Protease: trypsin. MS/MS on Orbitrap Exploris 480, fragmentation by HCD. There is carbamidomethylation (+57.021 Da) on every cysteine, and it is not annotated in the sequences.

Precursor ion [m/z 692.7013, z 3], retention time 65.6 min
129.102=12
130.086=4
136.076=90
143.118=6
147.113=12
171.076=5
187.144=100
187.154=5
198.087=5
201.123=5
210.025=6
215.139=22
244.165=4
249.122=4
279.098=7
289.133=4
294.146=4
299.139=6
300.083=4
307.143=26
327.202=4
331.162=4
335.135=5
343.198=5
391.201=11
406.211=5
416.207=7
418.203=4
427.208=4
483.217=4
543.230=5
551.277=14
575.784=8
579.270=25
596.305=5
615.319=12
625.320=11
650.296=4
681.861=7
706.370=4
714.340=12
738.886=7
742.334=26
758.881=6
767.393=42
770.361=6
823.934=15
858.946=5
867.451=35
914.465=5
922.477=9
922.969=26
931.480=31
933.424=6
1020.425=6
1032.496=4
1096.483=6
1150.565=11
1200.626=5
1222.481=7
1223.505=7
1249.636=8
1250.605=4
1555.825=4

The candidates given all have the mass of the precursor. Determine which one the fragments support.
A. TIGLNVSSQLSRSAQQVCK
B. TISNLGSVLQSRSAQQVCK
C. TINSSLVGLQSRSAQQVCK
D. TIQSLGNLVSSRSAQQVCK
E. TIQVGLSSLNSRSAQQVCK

Chosen: D (TIQSLGNLVSSRSAQQVCK). Counting the matched b and y ions gives 5 for A, 7 for B, 7 for C, 15 for D and 7 for E.

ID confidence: confident, 99%
Ion assignments: 129.102 (y1-H2O), 130.086 (y1-NH3), 147.113 (y1), 187.144 (a2), 201.123 (internal SL), 215.139 (b2), 289.133 (y2-H2O), 307.143 (y2), 327.202 (internal NLV), 343.198 (b3), 406.211 (y3), 418.203 (internal SSRS), 575.784 (y10²⁺), 625.320 (y11²⁺), 681.861 (y12²⁺), 738.886 (y13²⁺), 758.881 (y14-NH3²⁺), 767.393 (y14²⁺), 823.934 (y15²⁺), 858.946 (y16-NH3²⁺), 867.451 (y16²⁺), 922.477 (y17-H2O²⁺), 922.969 (y17-NH3²⁺), 931.480 (y17²⁺), 1150.565 (y10), 1249.636 (y11)